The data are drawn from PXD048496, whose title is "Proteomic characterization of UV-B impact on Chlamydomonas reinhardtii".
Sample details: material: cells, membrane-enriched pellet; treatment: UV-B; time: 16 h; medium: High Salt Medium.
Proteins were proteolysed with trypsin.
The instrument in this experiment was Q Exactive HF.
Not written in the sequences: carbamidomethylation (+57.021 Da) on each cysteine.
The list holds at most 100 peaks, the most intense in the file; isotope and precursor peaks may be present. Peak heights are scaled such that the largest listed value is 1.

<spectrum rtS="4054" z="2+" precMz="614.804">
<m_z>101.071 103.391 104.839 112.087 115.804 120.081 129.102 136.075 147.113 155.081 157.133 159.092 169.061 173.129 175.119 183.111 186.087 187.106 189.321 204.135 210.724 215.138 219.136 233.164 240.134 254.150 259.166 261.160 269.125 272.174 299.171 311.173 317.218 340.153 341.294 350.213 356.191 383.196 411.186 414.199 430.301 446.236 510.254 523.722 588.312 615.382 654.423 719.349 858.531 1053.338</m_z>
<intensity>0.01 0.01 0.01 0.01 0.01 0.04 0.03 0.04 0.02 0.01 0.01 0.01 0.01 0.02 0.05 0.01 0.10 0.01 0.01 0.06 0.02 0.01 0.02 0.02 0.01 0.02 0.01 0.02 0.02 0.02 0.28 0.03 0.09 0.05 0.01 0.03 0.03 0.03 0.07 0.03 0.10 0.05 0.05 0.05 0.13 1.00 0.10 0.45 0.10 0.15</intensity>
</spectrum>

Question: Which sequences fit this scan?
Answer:
- [Gln->pyro-Glu]-QLDAVMAAAAER (99%)

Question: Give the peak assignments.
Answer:
m/z 719.349: y7
m/z 588.312: y6
m/z 411.186: b4
m/z 340.153: b3
m/z 510.254: b5
m/z 446.236: y4
m/z 175.119: y1
m/z 383.196: a4
m/z 101.071: immonium Q
m/z 112.087: immonium R-NH3

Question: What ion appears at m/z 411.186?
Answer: The ion at m/z 411.186 is b4, corresponding to the first 4 residues (QLDA), charge 1+.